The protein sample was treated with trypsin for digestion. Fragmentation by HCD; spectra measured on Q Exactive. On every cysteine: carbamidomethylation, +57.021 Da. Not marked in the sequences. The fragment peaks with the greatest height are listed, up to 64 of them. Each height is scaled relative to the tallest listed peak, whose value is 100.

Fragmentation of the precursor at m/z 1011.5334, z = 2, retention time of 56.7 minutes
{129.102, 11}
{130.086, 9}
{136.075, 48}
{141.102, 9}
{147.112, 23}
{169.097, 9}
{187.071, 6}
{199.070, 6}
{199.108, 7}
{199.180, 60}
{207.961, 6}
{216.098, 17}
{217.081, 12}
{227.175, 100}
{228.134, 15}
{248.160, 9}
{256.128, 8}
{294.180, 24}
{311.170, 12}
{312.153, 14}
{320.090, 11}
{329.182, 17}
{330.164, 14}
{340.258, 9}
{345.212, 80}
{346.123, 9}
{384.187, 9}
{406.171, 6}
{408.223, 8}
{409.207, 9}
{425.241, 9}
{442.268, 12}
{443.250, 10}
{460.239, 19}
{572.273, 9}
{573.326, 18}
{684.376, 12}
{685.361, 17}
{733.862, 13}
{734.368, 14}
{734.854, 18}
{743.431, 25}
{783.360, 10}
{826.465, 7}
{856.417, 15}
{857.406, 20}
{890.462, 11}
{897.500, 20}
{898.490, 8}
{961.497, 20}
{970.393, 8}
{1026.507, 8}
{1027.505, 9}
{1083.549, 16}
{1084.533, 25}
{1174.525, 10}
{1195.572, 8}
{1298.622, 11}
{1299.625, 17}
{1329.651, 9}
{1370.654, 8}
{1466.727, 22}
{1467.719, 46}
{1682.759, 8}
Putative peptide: ILINTPASQGGIGDLYN[+0.9840]FK
Reliability: 99%
Modifications: deamidation on N17; Monoisotopic mass: 2021.0470 Da; Error: +2.6 ppm; Intensity explained: 55%; Precursor neutral mass: 2021.052 Da; Order not fixed by the main ion series: N4-T5, S8-Q9, G11-I12, G13-D14
What each peak is:
  227.175 b2
  199.180 a2
  136.075 Y immonium
  1467.719 y14
  1084.533 y10
  294.180 y2
  147.112 y1
  857.406 y7
  329.182 int INT
  1299.625 y12
  216.098 int NT
  685.361 y5
  228.134 int IN
  734.368 y14++
  442.268 int LINT
  311.170 int INT-H2O
  129.102 y1-H2O
  783.360 y6-NH3
  572.273 y4
  130.086 y1-NH3
  141.102 int PA-CO
  340.258 b3
  169.097 int PA
  384.187 int NTPA
  409.207 y3
  1027.505 y9
  1195.572 y11-NH3
  256.128 int PAS
  1370.654 y13
  199.108 int TP